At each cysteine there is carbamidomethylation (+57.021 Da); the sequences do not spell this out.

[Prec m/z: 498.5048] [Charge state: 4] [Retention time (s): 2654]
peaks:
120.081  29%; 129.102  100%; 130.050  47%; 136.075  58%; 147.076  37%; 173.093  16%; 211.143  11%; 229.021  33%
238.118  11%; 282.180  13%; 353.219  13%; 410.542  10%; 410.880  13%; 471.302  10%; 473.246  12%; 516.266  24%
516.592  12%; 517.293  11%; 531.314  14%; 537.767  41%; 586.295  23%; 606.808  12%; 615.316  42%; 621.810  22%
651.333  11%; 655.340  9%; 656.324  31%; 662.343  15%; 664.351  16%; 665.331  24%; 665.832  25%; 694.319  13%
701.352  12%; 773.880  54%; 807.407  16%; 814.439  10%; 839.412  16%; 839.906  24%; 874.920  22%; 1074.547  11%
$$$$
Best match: KIHGSGHVEEPASPLAAYQ [90%]
Mods: none; Formula: C88H135N25O28; Mass error: -0.4 ppm; Cleavages seen: 6 of 18; Protein match: Ankyrin-3 (ANK3, Q12955); Protein's organism: Homo sapiens; Neutral mass: 1989.990 Da; Order not shown by the fragments: K1-E9, P14-Y18
Fragment ions: Imm-Y (136.075) | y(1)-NH3 (130.050) | b(10)++ (537.767) | y(1) (147.076) | b(13)-H2O++ (656.324) | b(13)++ M+1 (665.832) | b(13)++ (665.331) | b(11)++ (586.295) | b(12)++ (621.810) | y(6) (662.343) | int. PLA (282.180) | int. PLAA (353.219) | b(9)++ (473.246) | b(10) (1074.547)

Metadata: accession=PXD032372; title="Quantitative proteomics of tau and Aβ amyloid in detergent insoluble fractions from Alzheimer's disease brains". Biological source: Homo sapiens. Proteins were digested with Lys-N. MS/MS on Orbitrap Eclipse, fragmentation by HCD.